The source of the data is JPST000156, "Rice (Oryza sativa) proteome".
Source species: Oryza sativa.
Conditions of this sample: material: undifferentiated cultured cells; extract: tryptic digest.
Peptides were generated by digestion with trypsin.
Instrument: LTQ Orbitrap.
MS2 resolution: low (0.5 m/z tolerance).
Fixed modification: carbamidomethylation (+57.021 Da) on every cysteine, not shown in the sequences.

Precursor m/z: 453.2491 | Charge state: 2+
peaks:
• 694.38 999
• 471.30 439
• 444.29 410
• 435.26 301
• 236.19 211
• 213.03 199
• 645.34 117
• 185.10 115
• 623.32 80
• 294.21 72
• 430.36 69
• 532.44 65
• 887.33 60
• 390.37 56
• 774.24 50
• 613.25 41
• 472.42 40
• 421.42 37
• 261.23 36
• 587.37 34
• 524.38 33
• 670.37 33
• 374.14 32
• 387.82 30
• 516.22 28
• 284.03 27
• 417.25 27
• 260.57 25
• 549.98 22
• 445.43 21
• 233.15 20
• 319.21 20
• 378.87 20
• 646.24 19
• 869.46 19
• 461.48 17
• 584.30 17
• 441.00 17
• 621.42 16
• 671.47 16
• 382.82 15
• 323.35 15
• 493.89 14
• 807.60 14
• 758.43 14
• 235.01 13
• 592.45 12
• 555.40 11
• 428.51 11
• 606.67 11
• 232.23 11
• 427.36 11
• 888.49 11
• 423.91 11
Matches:
1. FLLPMER: 75%
2. something unlisted: 25%
Assigned peaks: a(2) 233.15, b(2) 261.23, b(3) 374.14, y(3)-H2O 417.25, y(3) 435.26, precursor-H2O++ 444.29, b(4) 471.30, b(4) isotope 472.42, y(5) 645.34, y(5) isotope 646.24